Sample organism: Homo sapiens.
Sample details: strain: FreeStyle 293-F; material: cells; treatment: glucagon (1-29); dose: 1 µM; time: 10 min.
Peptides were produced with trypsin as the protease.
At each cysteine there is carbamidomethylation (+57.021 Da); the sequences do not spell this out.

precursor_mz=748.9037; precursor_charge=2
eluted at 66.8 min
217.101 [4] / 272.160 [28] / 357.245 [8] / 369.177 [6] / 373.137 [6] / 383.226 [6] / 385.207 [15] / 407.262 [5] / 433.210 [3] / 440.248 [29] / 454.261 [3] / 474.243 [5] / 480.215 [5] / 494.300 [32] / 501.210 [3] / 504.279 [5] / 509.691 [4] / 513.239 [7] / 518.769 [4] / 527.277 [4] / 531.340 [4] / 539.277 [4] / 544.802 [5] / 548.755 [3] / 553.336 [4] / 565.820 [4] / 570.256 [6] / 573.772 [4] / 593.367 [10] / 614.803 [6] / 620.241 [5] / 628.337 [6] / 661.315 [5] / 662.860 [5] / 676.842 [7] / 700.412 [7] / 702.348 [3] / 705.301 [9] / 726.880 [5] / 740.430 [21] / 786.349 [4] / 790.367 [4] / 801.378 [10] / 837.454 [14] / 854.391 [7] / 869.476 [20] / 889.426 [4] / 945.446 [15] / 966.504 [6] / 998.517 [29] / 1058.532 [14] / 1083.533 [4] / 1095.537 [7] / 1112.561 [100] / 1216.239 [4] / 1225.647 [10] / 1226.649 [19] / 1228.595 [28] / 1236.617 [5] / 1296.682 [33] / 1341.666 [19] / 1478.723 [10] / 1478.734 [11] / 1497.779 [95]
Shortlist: {"SLAINEEFVSIFK": "confident, 99%"}
PTMs: none
Formula: C70H109N15O21
Monoisotopic mass: 1495.7922 Da
Backbone bonds with an ion: 9 of 12
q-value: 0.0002
Precursor neutral mass: 1495.793 Da
Fragment matches: 1112.561 = y9, 1296.682 = y11, 494.300 = y4, 998.517 = y8, 272.160 = b3, 740.430 = y6, 869.476 = y7, 1225.647 = y10, 593.367 = y5, 1095.537 = y9-NH3, 373.137 = int NEE, 628.337 = b6, 407.262 = y3